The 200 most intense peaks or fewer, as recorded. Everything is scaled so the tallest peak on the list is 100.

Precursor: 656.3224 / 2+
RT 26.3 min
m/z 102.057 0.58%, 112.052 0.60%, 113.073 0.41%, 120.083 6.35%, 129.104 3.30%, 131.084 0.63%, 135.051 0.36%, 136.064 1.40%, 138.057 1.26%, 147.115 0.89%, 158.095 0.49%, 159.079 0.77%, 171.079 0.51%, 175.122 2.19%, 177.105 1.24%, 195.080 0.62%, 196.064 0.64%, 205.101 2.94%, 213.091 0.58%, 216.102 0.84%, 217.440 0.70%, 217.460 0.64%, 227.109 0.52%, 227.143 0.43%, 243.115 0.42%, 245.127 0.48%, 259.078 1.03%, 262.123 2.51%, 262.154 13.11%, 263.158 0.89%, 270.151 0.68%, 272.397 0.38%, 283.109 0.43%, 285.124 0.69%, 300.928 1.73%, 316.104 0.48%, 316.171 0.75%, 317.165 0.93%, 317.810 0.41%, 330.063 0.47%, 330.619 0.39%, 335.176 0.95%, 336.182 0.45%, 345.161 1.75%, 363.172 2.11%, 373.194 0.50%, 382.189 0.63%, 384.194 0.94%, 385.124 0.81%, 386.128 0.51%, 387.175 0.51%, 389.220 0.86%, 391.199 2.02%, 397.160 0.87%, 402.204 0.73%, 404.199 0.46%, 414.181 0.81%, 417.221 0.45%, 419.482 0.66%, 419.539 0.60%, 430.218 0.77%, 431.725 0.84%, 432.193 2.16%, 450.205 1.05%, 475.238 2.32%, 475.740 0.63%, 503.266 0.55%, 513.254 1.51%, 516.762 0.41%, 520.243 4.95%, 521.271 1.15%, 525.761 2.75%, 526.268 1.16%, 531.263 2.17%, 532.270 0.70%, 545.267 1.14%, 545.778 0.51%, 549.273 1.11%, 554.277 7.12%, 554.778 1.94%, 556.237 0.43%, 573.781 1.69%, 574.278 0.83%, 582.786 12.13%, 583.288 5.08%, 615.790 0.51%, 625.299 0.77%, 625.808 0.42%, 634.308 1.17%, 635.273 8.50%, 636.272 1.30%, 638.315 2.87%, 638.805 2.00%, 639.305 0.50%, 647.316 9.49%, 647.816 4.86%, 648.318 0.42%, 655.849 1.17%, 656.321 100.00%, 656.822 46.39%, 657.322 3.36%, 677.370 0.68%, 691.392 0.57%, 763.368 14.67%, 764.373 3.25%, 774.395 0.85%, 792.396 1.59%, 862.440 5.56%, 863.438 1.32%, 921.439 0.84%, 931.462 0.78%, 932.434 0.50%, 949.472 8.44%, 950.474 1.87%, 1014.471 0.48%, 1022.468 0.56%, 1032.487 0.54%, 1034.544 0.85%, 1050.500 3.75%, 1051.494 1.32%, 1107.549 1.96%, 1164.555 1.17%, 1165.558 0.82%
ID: FGGTSVKDEESR (near certain, 99%)
Modified residues: none
Calculated mass: 1310.6103 Da
Precursor mass error: +15.2 ppm
Share of listed intensity explained: 86%
Cleavages seen: 11 of 11
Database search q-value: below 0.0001
Residues whose order the peaks leave open: none
Peak identities:
m/z 102.06: Imm-E
m/z 120.08: Imm-F
m/z 131.08: int. GT-CO
m/z 158.10: y(1)-NH3
m/z 159.08: int. GT
m/z 175.12: y(1)
m/z 177.11: a(2)
m/z 205.10: b(2)
m/z 216.10: int. GGT
m/z 245.13: y(2)-NH3
m/z 262.12: b(3)
m/z 262.15: y(2)
m/z 263.16: y(2) iso1
m/z 335.18: a(4)
m/z 336.18: a(4) iso1
m/z 345.16: b(4)-H2O
m/z 363.17: b(4)
m/z 373.19: y(3)-H2O
m/z 382.19: y(6) 2+
m/z 391.20: y(3)
m/z 431.73: y(7) 2+
m/z 432.19: b(5)-H2O
m/z 450.21: b(5)
m/z 475.24: y(8) 2+
m/z 475.74: y(8) 2+ iso1
m/z 516.76: y(9)-H2O 2+
m/z 520.24: y(4)
m/z 525.76: y(9) 2+
m/z 531.26: b(6)-H2O
m/z 532.27: b(6)-H2O iso1
m/z 545.27: y(10)-H2O 2+
m/z 549.27: b(6)
m/z 554.28: y(10) 2+
m/z 554.78: y(10) 2+ iso1
m/z 573.78: y(11)-H2O 2+
m/z 574.28: y(11)-H2O 2+ iso1
m/z 582.79: y(11) 2+
m/z 583.29: y(11) 2+ iso1
m/z 635.27: y(5)
m/z 636.27: y(5) iso1
m/z 647.32: p-H2O 2+
m/z 647.82: p-H2O 2+ iso1
m/z 648.32: p-H2O 2+ iso2
m/z 656.32: p 2+
m/z 656.82: p 2+ iso1
m/z 657.32: p 2+ iso2
m/z 677.37: b(7)
m/z 763.37: y(6)
m/z 764.37: y(6) iso1
m/z 774.40: b(8)-H2O
m/z 792.40: b(8)
m/z 862.44: y(7)
m/z 863.44: y(7) iso1
m/z 921.44: b(9)
m/z 931.46: y(8)-H2O
m/z 932.43: y(8)-NH3
m/z 949.47: y(8)
m/z 950.47: y(8) iso1
m/z 1032.49: b(10)-H2O
m/z 1050.50: b(10)
m/z 1107.55: y(10)
m/z 1164.56: y(11)
m/z 1165.56: y(11) iso1

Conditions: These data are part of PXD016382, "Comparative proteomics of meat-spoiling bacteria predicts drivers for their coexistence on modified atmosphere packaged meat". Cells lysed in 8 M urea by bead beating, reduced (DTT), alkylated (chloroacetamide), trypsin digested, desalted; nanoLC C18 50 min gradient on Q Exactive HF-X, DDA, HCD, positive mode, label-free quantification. Digestion protease: trypsin. Fragmentation: HCD; instrument: Q Exactive HF-X.